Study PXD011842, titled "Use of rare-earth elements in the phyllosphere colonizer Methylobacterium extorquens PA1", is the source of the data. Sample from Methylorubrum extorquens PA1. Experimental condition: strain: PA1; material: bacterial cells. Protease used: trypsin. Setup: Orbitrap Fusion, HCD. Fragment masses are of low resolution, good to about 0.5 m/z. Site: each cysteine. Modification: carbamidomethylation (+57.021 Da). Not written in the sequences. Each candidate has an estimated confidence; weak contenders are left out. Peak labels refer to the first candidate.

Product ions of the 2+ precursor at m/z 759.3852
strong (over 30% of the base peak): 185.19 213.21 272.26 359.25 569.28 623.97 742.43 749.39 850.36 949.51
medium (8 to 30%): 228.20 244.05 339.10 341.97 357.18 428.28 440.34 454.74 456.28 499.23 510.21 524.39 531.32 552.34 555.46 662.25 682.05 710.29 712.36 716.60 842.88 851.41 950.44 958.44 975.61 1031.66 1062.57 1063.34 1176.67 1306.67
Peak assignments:
y_9 949.51
y_8 850.36
a_2 185.19
y_3 359.25
y_7 749.39
y_2 272.26
b_5 569.28
b_2 213.21
y_5 531.32
b_4 456.28
y_9 isotope 950.44
y_11 1176.67
b_5-NH3 552.34
a_4 428.28
y_8 isotope 851.41
y_6 662.25
y_10 1062.57
Interpretation: LVENIVTSMGDSPR [near certain]
Modifications: none
Molecular formula: C63H108N18O23S
Mass error: +0.2 ppm
Matched intensity: 57%
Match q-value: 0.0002
Measured neutral mass: 1516.756 Da
Order not shown by the fragments: L1-V2, G10-D11, P13-R14